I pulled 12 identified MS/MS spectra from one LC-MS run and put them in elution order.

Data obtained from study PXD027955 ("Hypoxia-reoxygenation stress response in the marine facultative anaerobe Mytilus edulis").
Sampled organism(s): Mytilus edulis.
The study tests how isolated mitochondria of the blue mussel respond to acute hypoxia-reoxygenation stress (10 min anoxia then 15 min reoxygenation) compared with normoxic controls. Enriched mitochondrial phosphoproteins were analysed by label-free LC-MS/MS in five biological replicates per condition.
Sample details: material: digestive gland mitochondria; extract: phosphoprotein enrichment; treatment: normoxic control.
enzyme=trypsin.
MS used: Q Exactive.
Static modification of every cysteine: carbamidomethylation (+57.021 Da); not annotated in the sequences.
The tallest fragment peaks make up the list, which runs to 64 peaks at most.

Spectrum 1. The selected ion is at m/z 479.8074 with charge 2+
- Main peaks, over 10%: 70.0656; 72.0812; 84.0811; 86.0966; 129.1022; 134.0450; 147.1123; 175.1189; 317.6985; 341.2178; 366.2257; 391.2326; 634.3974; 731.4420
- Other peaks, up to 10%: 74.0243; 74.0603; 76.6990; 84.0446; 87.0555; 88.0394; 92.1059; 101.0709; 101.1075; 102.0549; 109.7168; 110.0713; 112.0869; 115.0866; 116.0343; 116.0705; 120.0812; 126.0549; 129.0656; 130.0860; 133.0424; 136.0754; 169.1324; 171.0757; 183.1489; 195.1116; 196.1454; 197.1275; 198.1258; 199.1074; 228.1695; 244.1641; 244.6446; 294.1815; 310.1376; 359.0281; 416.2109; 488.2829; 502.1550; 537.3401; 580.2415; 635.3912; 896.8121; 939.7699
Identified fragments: 129.10 y1-H2O+ | 84.08 immonium K-NH3 | 366.23 y7++ | 70.07 immonium P | 72.08 immonium V | 341.22 y3+ | 731.44 y7+ | 391.23 internal VPPP | 317.70 y6++ | 634.40 y6+ | 147.11 y1+ | 244.16 y2+ | 130.09 y1-NH3+ | 101.11 a1+ | 228.17 b2+ | 294.18 internal VPP | 488.28 internal PPPVP | 537.34 y5+
Best hit: KVPPPVPPK
Estimated confidence: 99%
Chemical formula: C47H79N11O10 | Theoretical neutral mass: 957.6011 Da | Precursor error: -0.9 ppm | Matched intensity: 69% | Source protein: Protein 4.1 homolog,Cytoskeletal protein 4.1,Band 4.1-like protein 1,Band 4.1-like protein 2,Protein 4.1,Band 4.1-like protein 3 (MEDL_32026, A0A8S3SC82) | Location: 1676-1684 | Taxon: Mytilus edulis

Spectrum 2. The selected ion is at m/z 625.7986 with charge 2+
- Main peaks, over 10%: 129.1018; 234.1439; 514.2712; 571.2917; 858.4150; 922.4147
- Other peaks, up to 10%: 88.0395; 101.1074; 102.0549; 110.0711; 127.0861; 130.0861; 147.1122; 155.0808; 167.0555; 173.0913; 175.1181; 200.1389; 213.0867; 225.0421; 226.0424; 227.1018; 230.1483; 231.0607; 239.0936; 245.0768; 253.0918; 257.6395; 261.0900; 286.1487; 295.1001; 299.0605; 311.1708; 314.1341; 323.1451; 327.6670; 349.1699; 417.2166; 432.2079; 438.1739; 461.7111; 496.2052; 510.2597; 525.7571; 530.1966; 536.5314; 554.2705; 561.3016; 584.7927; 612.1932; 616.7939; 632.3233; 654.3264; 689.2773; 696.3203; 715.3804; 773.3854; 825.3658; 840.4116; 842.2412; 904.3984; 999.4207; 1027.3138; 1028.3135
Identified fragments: 129.10 y1-H2O+ | 922.41 y8+ | 858.42 y8-CH4SO+ | 234.14 y2+ | 102.05 a1+ | 616.79 parent-H2O++ | 147.11 y1+ | 689.28 internal PESLM[Oxidation]D | 461.71 y8++ | 173.09 a2+ | 432.21 y4-CH4SO+ | 632.32 y6-CH4SO+ | 525.76 y9++ | 349.17 y3+ | 88.04 immonium D | 130.09 y1-NH3+ | 314.13 internal PES | 696.32 y6+ | 496.21 y4+ | 825.37 y7+ | 311.17 b3-H2O+ | 904.40 y8-H2O+ | 101.11 immonium K
Best hit: EAKPESLM[Oxidation]DSK
Estimated confidence: 99%
Chemical formula: C51H87N13O21S | Theoretical neutral mass: 1249.5860 Da | Precursor error: -2.7 ppm | Matched intensity: 65% | Source protein: VAPA (MEDL_3446, A0A8S3PYA0) | Location: 94-104 | Taxon: Mytilus edulis

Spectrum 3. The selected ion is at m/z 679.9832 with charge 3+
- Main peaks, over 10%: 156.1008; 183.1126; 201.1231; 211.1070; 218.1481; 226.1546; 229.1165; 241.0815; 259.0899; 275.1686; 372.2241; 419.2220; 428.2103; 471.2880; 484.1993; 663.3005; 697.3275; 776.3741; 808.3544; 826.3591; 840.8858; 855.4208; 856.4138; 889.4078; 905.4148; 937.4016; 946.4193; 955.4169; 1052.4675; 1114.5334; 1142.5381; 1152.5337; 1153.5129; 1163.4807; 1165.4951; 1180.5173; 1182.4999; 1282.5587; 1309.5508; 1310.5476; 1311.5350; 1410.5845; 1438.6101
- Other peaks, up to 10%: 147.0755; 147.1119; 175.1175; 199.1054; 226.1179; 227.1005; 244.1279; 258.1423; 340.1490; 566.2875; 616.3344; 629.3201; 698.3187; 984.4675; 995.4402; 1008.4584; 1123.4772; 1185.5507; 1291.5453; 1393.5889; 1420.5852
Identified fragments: 201.12 a2+ | 372.22 y3+ | 855.42 y7+ | 776.37 y14++ | 905.41 y16++ | 946.42 b17++ | 211.11 b2-H2O+ | 1152.53 y10+ | 275.17 y2+ | 229.12 b2+ | 484.20 internal PEEQ | 840.89 y15++ | 1165.50 b11-H2O+ | 428.21 y7++ | 147.08 y1+ | 340.15 b3-H2O+ | 984.47 y8+ | 629.32 y5+ | 258.14 y2-NH3+
Best hit: EVEEGGERPAEPEEQPKQ
Estimated confidence: 99%
Chemical formula: C84H132N24O35 | Theoretical neutral mass: 2036.9287 Da | Precursor error: -0.5 ppm | Matched intensity: 37% | Source protein: NADH dehydrogenase [ubiquinone] iron-sulfur protein 3, mitochondrial (MEDL_313, A0A8S3PMQ7) | Location: 248-265 | Taxon: Mytilus edulis

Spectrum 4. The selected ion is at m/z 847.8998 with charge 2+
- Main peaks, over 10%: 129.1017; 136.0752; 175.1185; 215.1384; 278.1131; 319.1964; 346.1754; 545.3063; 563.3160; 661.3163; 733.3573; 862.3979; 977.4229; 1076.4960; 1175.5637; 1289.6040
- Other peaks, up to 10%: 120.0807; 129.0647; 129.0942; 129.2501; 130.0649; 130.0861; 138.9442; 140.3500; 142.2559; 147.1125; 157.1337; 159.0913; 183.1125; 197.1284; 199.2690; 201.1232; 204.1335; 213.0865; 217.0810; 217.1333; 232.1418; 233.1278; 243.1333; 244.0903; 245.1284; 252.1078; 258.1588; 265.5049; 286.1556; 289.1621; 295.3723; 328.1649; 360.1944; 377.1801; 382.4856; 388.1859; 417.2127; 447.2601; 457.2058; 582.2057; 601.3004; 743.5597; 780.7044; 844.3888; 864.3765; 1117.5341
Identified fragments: 1076.50 y10+ | 977.42 y9+ | 862.40 y8+ | 136.08 immonium Y | 733.36 y7+ | 278.11 internal YN | 1289.60 y12+ | 215.14 a2+ | 175.12 y1+ | 1175.56 y11+ | 243.13 b2+ | 601.30 b5-H2O+ | 844.39 y8-H2O+ | 388.19 b3-H2O+ | 377.18 internal YNV | 360.19 y3+ | 232.14 y2+
Best hit: ELYNVVDEGNTTQGR
Estimated confidence: 99%
Chemical formula: C70H111N21O28 | Theoretical neutral mass: 1693.7907 Da | Precursor error: -3.4 ppm | Matched intensity: 48% | Source protein: NAD-dependent epimerase/dehydratase domain-containing protein (MEDL_16944, A0A8S3R3C0) | Location: 242-256 | Taxon: Mytilus edulis

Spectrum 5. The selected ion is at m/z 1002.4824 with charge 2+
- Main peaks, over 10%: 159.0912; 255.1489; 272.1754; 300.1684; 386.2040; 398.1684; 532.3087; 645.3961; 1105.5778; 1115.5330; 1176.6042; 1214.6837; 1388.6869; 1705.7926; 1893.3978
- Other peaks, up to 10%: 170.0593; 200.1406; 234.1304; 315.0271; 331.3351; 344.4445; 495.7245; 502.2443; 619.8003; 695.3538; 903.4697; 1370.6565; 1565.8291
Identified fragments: 1388.69 y12+ | 272.18 a2+ | 159.09 immonium W | 1105.58 y9+ | 532.31 y4+ | 645.40 y5+ | 1176.60 y10+ | 386.20 y3-H2O+ | 398.17 internal NPDA | 300.17 b2+ | 1370.66 y12-H2O+ | 903.47 y7+
Best hit: WLDSNPDATTEELKEQK
Estimated confidence: 90%
Chemical formula: C86H134N22O33 | Theoretical neutral mass: 2002.9484 Da | Precursor error: +0.9 ppm | Matched intensity: 67% | Source protein: HSPA5 (MEDL_40066, A0A8S3T5E1) | Location: 621-637 | Taxon: Mytilus edulis

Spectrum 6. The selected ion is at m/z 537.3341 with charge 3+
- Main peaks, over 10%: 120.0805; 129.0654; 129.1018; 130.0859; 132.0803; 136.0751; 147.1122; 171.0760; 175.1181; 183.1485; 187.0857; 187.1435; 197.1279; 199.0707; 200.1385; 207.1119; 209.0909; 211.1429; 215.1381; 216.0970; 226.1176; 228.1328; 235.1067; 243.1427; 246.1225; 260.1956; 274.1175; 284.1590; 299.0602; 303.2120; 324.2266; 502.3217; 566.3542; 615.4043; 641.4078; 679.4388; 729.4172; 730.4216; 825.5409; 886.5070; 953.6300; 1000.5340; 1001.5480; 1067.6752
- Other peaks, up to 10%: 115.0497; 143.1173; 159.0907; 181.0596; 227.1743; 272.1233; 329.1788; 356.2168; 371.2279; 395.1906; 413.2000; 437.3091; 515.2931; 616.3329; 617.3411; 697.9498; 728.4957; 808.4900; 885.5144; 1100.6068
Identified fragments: 825.54 y7+ | 216.10 b2+ | 129.10 y1-H2O+ | 566.35 internal PLLLE | 260.20 y2+ | 147.11 y1+ | 1067.68 y9+ | 324.23 internal PLL | 615.40 y5+ | 679.44 internal PLLLEI | 953.63 y8+ | 641.41 y11++ | 130.09 y1-NH3+ | 502.32 y4+ | 199.07 b2-NH3+ | 329.18 b3+ | 371.23 y3-H2O+ | 413.20 b4-NH3+ | 356.22 internal LLE | 437.31 internal PLLL | 728.50 y6+ | 697.95 y12++
Best hit: TNITINKPLLLEIK
Estimated confidence: 99%
Chemical formula: C74H132N18O21 | Theoretical neutral mass: 1608.9814 Da | Precursor error: -0.6 ppm | Matched intensity: 43% | Source protein: Guanylate cyclase (MEDL_48996, A0A8S3TZ56) | Location: 567-580 | Taxon: Mytilus edulis

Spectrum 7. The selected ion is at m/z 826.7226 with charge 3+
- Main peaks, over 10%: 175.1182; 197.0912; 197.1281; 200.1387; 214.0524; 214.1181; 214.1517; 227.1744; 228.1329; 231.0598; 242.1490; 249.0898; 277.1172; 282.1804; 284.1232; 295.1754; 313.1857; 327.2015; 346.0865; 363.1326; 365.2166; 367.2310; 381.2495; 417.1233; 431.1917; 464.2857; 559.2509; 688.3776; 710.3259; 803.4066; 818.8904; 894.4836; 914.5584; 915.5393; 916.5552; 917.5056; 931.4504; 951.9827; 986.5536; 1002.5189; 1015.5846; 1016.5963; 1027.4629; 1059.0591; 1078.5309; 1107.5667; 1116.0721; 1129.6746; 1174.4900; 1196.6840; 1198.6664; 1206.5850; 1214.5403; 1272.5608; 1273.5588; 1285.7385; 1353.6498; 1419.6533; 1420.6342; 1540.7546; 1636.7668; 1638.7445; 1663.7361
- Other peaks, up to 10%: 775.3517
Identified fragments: 214.12 b2+ | 818.89 y14++ | 1636.77 y14+ | 200.14 y2-H2O+ | 1078.53 y9+ | 327.20 b3+ | 284.12 internal DAP | 1353.65 y11+ | 346.09 internal DDD | 365.22 y3+ | 197.09 b2-NH3+ | 803.41 y7+ | 931.45 y8+ | 688.38 y6+ | 431.19 internal PGEF | 1273.56 b12+ M+1 | 1206.59 y10+ | 417.12 internal DDDA | 464.29 y4+ | 1272.56 b12+ | 559.25 internal PGEFQ
Best hit: VNIVDDDAPGEFQFQDSHVFAK
Estimated confidence: 99%
Chemical formula: C111H160N28O37 | Theoretical neutral mass: 2477.1499 Da | Precursor error: -1.6 ppm | Matched intensity: 41% | Source protein: SLC8A (MEDL_55298, A0A8S3ULF6) | Location: 495-516 | Taxon: Mytilus edulis

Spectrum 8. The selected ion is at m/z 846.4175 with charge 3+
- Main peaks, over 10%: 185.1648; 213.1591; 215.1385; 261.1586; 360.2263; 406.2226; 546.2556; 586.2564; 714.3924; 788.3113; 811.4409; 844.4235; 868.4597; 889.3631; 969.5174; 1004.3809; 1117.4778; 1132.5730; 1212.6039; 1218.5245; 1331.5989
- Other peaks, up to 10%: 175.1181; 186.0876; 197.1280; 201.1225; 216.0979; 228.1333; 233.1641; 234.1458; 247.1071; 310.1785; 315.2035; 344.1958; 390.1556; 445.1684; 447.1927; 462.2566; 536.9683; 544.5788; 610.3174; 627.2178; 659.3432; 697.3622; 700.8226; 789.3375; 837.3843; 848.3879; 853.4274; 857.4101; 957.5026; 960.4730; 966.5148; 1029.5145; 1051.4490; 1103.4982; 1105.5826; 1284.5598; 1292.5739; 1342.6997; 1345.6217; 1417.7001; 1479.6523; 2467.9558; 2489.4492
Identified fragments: 1218.52 b11-NH3+ | 1132.57 y11+ | 868.46 y9+ | 811.44 y8+ | 714.39 y7+ | 969.52 y10+ | 406.22 y8++ | 546.26 b5+ | 447.19 b4+ | 1103.50 b10-H2O+ | 1292.57 b12+ | 659.34 b6+ | 697.36 y7-NH3+ | 175.12 y1+
Best hit: ADLM[Oxidation]VLM[Oxidation]TDVNGIYTGPPGQIGSR
Estimated confidence: 90%
Chemical formula: C108H177N29O37S2 | Theoretical neutral mass: 2536.2302 Da | Precursor error: +0.2 ppm | Matched intensity: 40% | Source protein: Delta-1-pyrroline-5-carboxylate synthase (MEDL_37784, A0A8S3T1Z1) | Location: 279-302 | Taxon: Mytilus edulis

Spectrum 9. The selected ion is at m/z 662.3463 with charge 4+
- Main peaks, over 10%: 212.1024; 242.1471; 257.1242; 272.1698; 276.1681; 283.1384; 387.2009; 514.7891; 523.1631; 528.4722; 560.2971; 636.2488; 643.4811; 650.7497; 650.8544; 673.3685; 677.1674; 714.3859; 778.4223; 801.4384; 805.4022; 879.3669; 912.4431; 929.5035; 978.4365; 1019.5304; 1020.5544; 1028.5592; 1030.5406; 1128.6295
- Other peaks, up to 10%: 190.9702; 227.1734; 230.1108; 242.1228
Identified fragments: 1028.56 y9+ | 801.44 y7+ | 929.50 y8+ | 978.44 b8+ | 879.37 b7+ | 673.37 y5+ | 636.25 b5+ | 560.30 y4+ | 714.39 y14++ | 514.79 y9++ | 272.17 y2+ | 778.42 y16++ | 523.16 b4+ | 242.15 internal IGA | 212.10 internal GAT-H2O | 257.12 internal QGA | 230.11 internal GAT
Best hit: DDYELKDVIGAGATAVVQGAICKPR
Estimated confidence: 99%
Chemical formula: C114H188N32O38S | Theoretical neutral mass: 2645.3483 Da | Precursor error: +2.9 ppm | Matched intensity: 66% | Source protein: non-specific serine/threonine protein kinase (MEDL_63647, A0A8S3V6C4) | Location: 21-45 | Taxon: Mytilus edulis

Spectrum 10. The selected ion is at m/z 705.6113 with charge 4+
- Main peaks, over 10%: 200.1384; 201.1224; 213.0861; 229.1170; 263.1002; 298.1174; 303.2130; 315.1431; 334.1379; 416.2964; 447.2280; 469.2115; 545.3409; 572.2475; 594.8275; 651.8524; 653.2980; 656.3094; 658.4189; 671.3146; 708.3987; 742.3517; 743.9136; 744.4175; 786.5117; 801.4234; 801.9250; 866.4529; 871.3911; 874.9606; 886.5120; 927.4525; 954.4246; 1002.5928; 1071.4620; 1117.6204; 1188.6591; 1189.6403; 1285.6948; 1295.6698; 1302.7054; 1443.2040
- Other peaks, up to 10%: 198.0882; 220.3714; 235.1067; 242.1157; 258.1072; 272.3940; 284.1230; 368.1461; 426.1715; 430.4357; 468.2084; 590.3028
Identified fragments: 874.96 y15++ | 1302.71 y11+ | 651.85 y11++ | 1117.62 y9+ | 334.14 internal FDA | 801.93 y14++ M+1 | 1188.66 y10+ | 744.42 y13++ M+1 | 801.42 y14++ | 572.25 b4+ | 1002.59 y8+ | 743.91 y13++ | 786.51 y6+ | 954.42 b8-H2O+ | 708.40 y12++ | 263.10 internal FD | 545.34 y4+ | 315.14 b2+ | 742.35 b6+ | 416.30 y3+ | 671.31 b5+ | 201.12 internal TV | 229.12 internal EV | 871.39 b7+ | 658.42 y5+ | 303.21 y2+ | 866.45 y15-NH3++ | 200.14 y3-NH3++ | 298.12 b2-NH3+ | 594.83 y10++ | 653.30 b5-H2O+ | 426.17 b3-NH3+ | 258.11 internal QE | 235.11 internal FD-CO
Best hit: WQQEVAETVFDAINADTDKLELKR
Estimated confidence: 99%
Chemical formula: C124H195N33O42 | Theoretical neutral mass: 2818.4137 Da | Precursor error: +0.8 ppm | Matched intensity: 82% | Source protein: G protein-coupled receptor kinase (MEDL_19273, A0A8S3R882) | Location: 244-267 | Taxon: Mytilus edulis

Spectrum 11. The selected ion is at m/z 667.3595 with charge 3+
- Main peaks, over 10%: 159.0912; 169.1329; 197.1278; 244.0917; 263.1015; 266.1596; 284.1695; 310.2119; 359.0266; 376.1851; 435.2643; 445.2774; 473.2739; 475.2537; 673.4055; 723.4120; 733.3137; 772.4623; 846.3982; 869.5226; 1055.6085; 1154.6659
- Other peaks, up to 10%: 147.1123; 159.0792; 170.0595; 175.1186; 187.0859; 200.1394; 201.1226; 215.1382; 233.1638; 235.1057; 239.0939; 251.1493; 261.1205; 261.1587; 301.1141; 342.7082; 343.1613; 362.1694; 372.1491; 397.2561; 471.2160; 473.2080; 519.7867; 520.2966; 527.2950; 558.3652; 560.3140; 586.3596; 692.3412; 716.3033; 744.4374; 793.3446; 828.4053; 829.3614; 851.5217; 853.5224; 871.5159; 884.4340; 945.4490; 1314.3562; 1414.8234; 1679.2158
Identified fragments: 869.52 y7+ | 159.09 immonium W | 1055.61 y8+ | 673.41 y5+ | 284.17 y2+ | 244.09 b3+ | 266.16 y2-H2O+ | 733.31 b7+ | 376.19 internal DFI | 846.40 b8+ | 310.21 internal PVL | 723.41 internal PVLYLH | 169.13 internal PV-CO | 473.27 internal PVLY | 263.10 internal DF | 772.46 y6+ | 435.26 y7++ | 197.13 internal PV | 475.25 internal VDFI | 1154.67 y9+ | 397.26 y3+ | 586.36 internal PVLYL | 519.79 y8-NH3++ | 235.11 internal DF-CO | 251.15 internal LH | 560.31 y4+ | 362.17 internal VDF | 261.16 internal FI | 372.15 b4+ | 233.16 internal FI-CO | 147.11 y1+ | 1414.82 y11+ | 471.22 b5+ | 527.30 internal LYLH | 301.11 internal GDQ | 829.36 b8-NH3+ | 945.45 b9+ | 343.16 internal DQV
Best hit: AGDQVDFIVWPVLYLHK
Estimated confidence: 99%
Chemical formula: C97H142N22O24 | Theoretical neutral mass: 1999.0567 Da | Precursor error: -0.0 ppm | Matched intensity: 80% | Source protein: Mitochondria-eating protein C-terminal domain-containing protein (MEDL_22146, A0A8S3RSP8) | Location: 296-312 | Taxon: Mytilus edulis

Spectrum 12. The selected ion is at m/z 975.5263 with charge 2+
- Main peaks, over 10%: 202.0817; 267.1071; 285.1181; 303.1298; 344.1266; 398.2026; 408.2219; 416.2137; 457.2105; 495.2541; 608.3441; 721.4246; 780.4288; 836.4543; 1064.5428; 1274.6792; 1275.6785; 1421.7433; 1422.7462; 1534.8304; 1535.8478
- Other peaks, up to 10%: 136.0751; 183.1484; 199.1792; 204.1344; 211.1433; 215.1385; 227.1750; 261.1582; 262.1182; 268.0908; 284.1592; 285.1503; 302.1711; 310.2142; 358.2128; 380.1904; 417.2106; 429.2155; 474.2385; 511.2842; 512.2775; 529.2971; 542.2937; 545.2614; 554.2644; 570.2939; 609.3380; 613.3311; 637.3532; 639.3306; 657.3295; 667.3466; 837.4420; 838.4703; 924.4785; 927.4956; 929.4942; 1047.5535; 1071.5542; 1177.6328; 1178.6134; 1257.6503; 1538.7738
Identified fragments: 285.12 b3-H2O+ | 1275.68 y12+ M+1 | 1274.68 y12+ | 1064.54 y10+ | 398.20 b4-H2O+ | 1422.75 y13+ M+1 | 1421.74 y13+ | 495.25 y5+ | 202.08 b2+ | 344.13 internal PMD | 416.21 b4+ | 303.13 b3+ | 457.21 internal LPMD | 1534.83 y14+ | 721.42 y7+ | 608.34 y6+ | 836.45 y8+ | 408.22 y4+ | 570.29 internal PMDLL | 215.14 internal TI | 183.15 internal PL-CO | 1177.63 y11+ | 199.18 internal II-CO | 667.35 internal PLPMDL | 262.12 internal GFG | 284.16 internal STI-H2O | 529.30 b5+ | 204.13 y2+ | 1257.65 y12-NH3+ | 511.28 b5-H2O+ | 554.26 internal PLPMD | 227.18 internal II | 211.14 internal PL | 512.28 b5-NH3+ | 358.21 internal IFP | 657.33 internal PMDLLS | 302.17 internal STI | 261.16 internal IF
Best hit: NSTIIFPLPMDLLSGFGK
Estimated confidence: 99%
Chemical formula: C91H144N20O25S | Theoretical neutral mass: 1949.0332 Da | Precursor error: +2.5 ppm | Matched intensity: 85%